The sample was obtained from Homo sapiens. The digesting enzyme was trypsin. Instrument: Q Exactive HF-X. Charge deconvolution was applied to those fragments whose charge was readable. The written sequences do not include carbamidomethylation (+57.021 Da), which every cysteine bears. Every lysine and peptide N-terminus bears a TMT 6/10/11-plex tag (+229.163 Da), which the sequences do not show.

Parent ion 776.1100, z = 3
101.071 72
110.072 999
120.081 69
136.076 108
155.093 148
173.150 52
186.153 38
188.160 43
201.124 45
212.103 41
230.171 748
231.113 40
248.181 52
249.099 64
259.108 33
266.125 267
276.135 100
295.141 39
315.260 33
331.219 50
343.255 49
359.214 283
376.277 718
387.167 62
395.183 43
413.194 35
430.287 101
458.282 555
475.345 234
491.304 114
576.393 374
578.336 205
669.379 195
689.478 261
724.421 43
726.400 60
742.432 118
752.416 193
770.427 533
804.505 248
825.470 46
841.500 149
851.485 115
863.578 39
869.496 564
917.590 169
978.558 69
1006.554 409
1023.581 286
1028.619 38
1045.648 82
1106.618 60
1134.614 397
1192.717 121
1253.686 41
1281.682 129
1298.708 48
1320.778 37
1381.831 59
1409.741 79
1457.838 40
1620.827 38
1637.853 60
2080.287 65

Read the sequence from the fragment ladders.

The neutral mass calculated from the precursor m/z 776.1100 and charge 3+ is 2325.308 Da.

For the y series, read from the C-terminus and start from water plus a proton (19.018):
y1 376.277: +357.259 = K(+229.16)
y2 475.345: +99.068 = V
y3 576.393: +101.048 = T
y4 689.478: +113.085 = L/I
y5 804.505: +115.027 = D
y6 917.590: +113.085 = L/I
y7 1045.648: +128.058 = Q
y8 1192.717: +147.069 = F
y9 1320.778: +128.061 = Q
y10 1457.838: +137.060 = H
Delta (MH+ - last y): 868.48 = a stretch of undetermined residues

Reading the b ions from the N-terminus, with a proton (1.007) as the start:
b1 359.214: +358.207 = E with the terminal +229.16
b2 458.282: +99.068 = V
b4 669.379: +211.097 = tentatively N + P, order unknown
b5 770.427: +101.048 = T
b6 869.496: +99.069 = V
b7 1006.554: +137.058 = H
b8 1134.614: +128.060 = Q
b9 1281.682: +147.068 = F
b10 1409.741: +128.059 = Q
b12 1637.853: +228.112 = tentatively D + L/I, or E + V, or M + P, order unknown

So far the sequence reads EV<211.097>TVHQFQLDLTVK, with masses in place of the unread parts. Any L could be I.

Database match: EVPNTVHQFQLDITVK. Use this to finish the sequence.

- PN: calculated 211.096, observed 211.097
The whole peptide comes to 2325.310 Da, against 2325.308 measured.

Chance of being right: 99%
Ions assigned:
y1: 376.277
y2: 475.345
y3: 576.393
y4: 689.478
y5: 804.505
y6: 917.590
y7: 1045.648
y8: 1192.717
y9: 1320.778
y10: 1457.838
b1: 359.214
b2: 458.282
b4: 669.379
b5: 770.427
b6: 869.496
b7: 1006.554
b8: 1134.614
b9: 1281.682
b10: 1409.741
b12: 1637.853
y7-NH3: 1028.619
b5-H2O: 752.416
b6-H2O: 851.485
b12-NH3: 1620.827
a1: 331.219
a2: 430.287
a5: 742.432
a6: 841.500
a7: 978.558
a8: 1106.618
a9: 1253.686
int. TV: 201.124
int. PN: 212.103
int. HQ: 266.125
int. QF: 276.135
int. HQF: 413.194
Imm-Q: 101.071
Imm-H: 110.072
Imm-F: 120.081
whole tag: 230.171